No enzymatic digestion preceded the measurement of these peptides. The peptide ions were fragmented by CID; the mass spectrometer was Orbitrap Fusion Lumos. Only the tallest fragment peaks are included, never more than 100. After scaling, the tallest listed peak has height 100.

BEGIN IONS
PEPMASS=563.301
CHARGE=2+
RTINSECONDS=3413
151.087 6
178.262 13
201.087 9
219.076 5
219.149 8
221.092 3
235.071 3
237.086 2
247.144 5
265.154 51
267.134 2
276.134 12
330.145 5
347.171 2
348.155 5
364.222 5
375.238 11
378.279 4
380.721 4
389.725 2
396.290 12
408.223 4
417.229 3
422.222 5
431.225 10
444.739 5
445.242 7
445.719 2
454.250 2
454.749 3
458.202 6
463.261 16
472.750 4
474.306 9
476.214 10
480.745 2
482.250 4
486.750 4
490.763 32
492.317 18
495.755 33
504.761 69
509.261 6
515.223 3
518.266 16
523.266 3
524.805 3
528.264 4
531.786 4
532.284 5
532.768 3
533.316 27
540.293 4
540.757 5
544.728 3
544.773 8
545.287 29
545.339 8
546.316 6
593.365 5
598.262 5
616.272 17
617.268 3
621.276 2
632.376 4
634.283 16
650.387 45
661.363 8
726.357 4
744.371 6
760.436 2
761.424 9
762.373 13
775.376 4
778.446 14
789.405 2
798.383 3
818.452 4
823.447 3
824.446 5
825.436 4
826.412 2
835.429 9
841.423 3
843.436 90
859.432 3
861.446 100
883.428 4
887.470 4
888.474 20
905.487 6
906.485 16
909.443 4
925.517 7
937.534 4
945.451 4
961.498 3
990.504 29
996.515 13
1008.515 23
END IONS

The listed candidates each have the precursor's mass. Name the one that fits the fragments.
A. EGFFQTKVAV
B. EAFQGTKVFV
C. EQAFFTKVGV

Which one? B, EAFQGTKVFV.

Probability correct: 99%
Peak annotations: 201.087: b2 | 247.144: y2-H2O | 265.154: y2 | 276.134: int. FQ | 330.145: b3-H2O | 347.171: int. AFQ | 348.155: b3 | 364.222: y3 | 375.238: int. KVF | 380.721: y7-H2O^2+ | 389.725: y7^2+ | 422.222: b8-H2O^2+ | 431.225: b8^2+ | 454.749: y8-NH3^2+ | 458.202: b4-H2O | 463.261: y8^2+ | 474.306: y4-H2O | 476.214: b4 | 492.317: y4 | 495.755: b9-H2O^2+ | 504.761: b9^2+ | 515.223: b5-H2O | 593.365: y5 | 616.272: b6-H2O | 632.376: y6-H2O | 634.283: b6 | 650.387: y6 | 744.371: b7-H2O | 760.436: y7-H2O | 761.424: y7-NH3 | 762.373: b7 | 778.446: y7 | 843.436: b8-H2O | 861.446: b8 | 925.517: y8 | 990.504: b9-H2O | 1008.515: b9